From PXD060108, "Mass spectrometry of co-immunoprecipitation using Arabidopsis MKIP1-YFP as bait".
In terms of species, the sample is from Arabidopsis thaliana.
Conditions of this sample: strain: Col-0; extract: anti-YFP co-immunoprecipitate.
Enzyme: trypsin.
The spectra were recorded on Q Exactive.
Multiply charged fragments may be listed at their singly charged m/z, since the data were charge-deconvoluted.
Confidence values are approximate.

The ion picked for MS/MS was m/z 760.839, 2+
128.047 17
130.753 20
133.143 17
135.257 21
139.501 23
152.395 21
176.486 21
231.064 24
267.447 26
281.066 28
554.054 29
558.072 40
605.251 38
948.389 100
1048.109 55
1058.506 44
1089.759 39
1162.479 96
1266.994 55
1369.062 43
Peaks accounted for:
605.251 → y5
948.389 → y8
1162.479 → y10
Candidate peptides: {"SGITDVEDVDDAER": 0.60}
Observed mass: 1519.663 Da